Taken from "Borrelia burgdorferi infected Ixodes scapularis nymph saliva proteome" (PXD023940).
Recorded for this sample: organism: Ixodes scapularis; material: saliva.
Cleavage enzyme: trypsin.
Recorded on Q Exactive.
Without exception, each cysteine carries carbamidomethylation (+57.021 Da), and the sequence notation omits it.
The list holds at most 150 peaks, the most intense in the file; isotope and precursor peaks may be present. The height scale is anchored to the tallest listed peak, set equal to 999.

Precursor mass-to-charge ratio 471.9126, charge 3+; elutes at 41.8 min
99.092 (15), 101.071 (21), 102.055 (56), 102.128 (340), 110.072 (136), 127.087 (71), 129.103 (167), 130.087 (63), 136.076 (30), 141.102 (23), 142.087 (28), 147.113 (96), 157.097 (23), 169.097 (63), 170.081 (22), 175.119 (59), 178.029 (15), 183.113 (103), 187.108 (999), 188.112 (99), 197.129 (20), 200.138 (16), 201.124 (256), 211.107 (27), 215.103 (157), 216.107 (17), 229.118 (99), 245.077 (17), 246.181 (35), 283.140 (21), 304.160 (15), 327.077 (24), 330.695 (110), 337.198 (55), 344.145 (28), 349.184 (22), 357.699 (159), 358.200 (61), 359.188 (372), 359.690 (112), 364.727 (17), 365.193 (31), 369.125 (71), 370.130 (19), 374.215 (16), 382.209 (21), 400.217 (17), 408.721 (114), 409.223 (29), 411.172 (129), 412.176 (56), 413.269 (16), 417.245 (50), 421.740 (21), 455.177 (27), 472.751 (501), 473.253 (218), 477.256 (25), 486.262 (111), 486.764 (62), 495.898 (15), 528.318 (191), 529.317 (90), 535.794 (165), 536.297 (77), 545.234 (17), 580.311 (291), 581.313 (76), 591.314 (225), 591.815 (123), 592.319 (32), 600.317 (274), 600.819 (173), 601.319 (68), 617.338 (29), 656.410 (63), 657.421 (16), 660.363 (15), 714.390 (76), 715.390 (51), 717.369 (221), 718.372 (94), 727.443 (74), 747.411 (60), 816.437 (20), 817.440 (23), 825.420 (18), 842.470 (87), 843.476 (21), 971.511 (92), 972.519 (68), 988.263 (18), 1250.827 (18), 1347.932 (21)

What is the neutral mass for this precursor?
Taking the proton mass 1.00728 off the m/z and then multiplying by 3 gives 1412.716 Da.

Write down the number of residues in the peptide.
Residue count: 13.

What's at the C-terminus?
That is lysine (K).

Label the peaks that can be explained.
a2 187.108, y11++ 600.317, int. VE-CO 201.124, y11-H2O++ 591.314, y5 528.318, y11++ isotope 600.819, y1-H2O 129.103, y10++ 535.794, b2 215.103, y11-H2O++ isotope 591.815, y9++ 486.262, int. VE 229.118, a2 isotope 188.112, y1 147.113, y9 971.511, y5 isotope 529.317, y8 842.470, y10++ isotope 536.297, y7 727.443, y9 isotope 972.519, y11++ 2nd isotope 601.319, y6 656.410, int. PA 169.097, y1-NH3 130.087, y9++ isotope 486.764, E immonium 102.055, y2 246.181, y11-H2O++ 2nd isotope 592.319, b3 344.145, int. VE-H2O 211.107, y9-H2O++ 477.256, int. PA-CO 141.102, y8 isotope 843.476, y8++ 421.740, int. PANV 382.209, int. PAN 283.140, int. ED 245.077, b2 isotope 216.107, int. AK 200.138

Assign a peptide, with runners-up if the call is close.
DVEVEDAKPANVK
How sure: 99%
Apparently also in the isolation window: GAVHYLER, charge 2, m/z 472.75; its peaks: y1 175.119, y2 304.160, b4 365.193, y3 417.245, y4 580.311, y5 717.369, y6 816.437